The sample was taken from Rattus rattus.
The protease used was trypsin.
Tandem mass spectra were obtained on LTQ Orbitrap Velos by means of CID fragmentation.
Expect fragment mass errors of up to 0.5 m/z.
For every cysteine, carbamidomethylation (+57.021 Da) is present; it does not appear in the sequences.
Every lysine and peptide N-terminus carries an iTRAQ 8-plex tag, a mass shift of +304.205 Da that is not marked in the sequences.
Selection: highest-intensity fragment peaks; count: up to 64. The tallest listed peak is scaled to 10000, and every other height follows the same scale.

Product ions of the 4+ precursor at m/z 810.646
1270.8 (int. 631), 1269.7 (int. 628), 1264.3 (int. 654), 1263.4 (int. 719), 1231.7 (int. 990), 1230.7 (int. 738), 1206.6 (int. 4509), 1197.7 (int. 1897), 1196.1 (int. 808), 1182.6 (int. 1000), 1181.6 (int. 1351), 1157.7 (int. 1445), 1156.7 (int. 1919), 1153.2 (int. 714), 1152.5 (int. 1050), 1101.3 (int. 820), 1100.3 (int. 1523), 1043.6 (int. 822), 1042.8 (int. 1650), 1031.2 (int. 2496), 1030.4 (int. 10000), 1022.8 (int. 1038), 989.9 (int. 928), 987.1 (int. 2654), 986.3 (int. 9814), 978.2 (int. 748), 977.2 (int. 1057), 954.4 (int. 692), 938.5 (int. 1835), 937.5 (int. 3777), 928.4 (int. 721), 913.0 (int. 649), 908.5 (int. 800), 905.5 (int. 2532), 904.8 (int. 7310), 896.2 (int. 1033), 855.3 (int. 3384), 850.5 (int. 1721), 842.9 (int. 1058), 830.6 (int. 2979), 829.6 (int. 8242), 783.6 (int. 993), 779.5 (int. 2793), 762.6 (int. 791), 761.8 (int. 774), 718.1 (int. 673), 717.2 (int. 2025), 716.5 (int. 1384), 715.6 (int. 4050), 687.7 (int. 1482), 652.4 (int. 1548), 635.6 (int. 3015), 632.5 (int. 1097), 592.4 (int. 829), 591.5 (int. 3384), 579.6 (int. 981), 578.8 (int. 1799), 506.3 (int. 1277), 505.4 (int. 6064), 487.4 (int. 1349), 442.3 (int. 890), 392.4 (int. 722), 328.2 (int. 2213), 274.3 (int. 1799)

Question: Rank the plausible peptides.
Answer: SLPINPDDLYVSVHGM(ox)PFSAM(ox)ENDVR (firm)

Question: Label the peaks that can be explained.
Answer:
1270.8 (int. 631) [b9 M+1], 1269.7 (int. 628) [b9], 1264.3 (int. 654) [?], 1263.4 (int. 719) [y22²⁺], 1231.7 (int. 990) [?], 1230.7 (int. 738) [?], 1206.6 (int. 4509) [?], 1197.7 (int. 1897) [?], 1196.1 (int. 808) [?], 1182.6 (int. 1000) [y10 M+1], 1181.6 (int. 1351) [y10], 1157.7 (int. 1445) [?], 1156.7 (int. 1919) [b8], 1153.2 (int. 714) [?], 1152.5 (int. 1050) [b18²⁺], 1101.3 (int. 820) [?], 1100.3 (int. 1523) [y19²⁺], 1043.6 (int. 822) [?], 1042.8 (int. 1650) [y18²⁺], 1031.2 (int. 2496) [?], 1030.4 (int. 10000) [b16²⁺], 1022.8 (int. 1038) [?], 989.9 (int. 928) [?], 987.1 (int. 2654) [?], 986.3 (int. 9814) [y17²⁺], 978.2 (int. 748) [?], 977.2 (int. 1057) [y17-H2O²⁺], 954.4 (int. 692) [?], 938.5 (int. 1835) [y8 M+1], 937.5 (int. 3777) [y8], 928.4 (int. 721) [?], 913.0 (int. 649) [?], 908.5 (int. 800) [?], 905.5 (int. 2532) [?], 904.8 (int. 7310) [y16²⁺], 896.2 (int. 1033) [?], 855.3 (int. 3384) [y15²⁺], 850.5 (int. 1721) [y7], 842.9 (int. 1058) [?], 830.6 (int. 2979) [b5 M+1], 829.6 (int. 8242) [b5], 783.6 (int. 993) [?], 779.5 (int. 2793) [y6], 762.6 (int. 791) [?], 761.8 (int. 774) [y13²⁺], 718.1 (int. 673) [?], 717.2 (int. 2025) [b10²⁺], 716.5 (int. 1384) [b4 M+1], 715.6 (int. 4050) [b4], 687.7 (int. 1482) [?], 652.4 (int. 1548) [?], 635.6 (int. 3015) [b9²⁺], 632.5 (int. 1097) [y5], 592.4 (int. 829) [?], 591.5 (int. 3384) [y10²⁺], 579.6 (int. 981) [?], 578.8 (int. 1799) [?], 506.3 (int. 1277) [b2 M+1], 505.4 (int. 6064) [b2], 487.4 (int. 1349) [b2-H2O], 442.3 (int. 890) [?], 392.4 (int. 722) [b1], 328.2 (int. 2213) [?], 274.3 (int. 1799) [y2]

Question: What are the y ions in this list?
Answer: y2, y5, y6, y7, y8, y10, y13, y15, y16, y17, y18, y19 and y22.

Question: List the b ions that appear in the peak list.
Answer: b1, b2, b4, b5, b8, b9, b10, b16 and b18.

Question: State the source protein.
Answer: RNA-binding protein 12 (Rbm12, A0A9K3Y8G9, Rattus norvegicus), residues 296 to 321.

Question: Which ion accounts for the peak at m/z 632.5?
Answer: m/z: 632.5 | Ion: y5 | Description: the last 5 residues (ENDVR), charge 1+